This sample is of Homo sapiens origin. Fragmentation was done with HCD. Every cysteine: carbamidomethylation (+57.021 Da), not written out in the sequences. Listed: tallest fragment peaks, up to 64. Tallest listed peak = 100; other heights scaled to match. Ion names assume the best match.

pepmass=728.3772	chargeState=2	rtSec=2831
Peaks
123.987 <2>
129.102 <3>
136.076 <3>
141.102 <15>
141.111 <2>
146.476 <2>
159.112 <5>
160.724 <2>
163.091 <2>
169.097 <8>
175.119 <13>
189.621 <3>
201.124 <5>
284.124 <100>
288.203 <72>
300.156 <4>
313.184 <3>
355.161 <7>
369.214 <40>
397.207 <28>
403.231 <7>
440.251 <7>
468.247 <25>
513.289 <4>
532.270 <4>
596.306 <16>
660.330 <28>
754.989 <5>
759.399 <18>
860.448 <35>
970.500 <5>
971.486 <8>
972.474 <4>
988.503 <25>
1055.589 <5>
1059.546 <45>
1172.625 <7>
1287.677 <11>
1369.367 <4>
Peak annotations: y1+ +R (175.119), y2+ +L (288.203), y3+ +D (403.231), y4+ +E (532.270), y5+ +Q (660.330), y6+ +V (759.399), y7+ +T (860.448), y8+ +Q (988.503), y9+ +A (1059.546), y10+ +I (1172.625), b2+ +PA (169.097), b3+ +D (284.124), b4+ +I (397.207), b5+ +A (468.247), b6+ +Q (596.306), y8-H2O+ (970.500), y8-NH3+ (971.486), a2+ (141.102), a4+ (369.214), a5+ (440.251), int(TV) (201.124), int(ADI) (300.156)
Best hit: PADIAQTVQEDLR - 0.99
Formula: C61H102N18O23
Error: +2.3 ppm
Backbone bonds with an ion: 11 of 12
Source protein: Ras GTPase-activating protein-binding protein 1 (G3BP1, Q13283)
Protein positions: 235-247
Taxon: Homo sapiens
Measured neutral mass: 1454.740 Da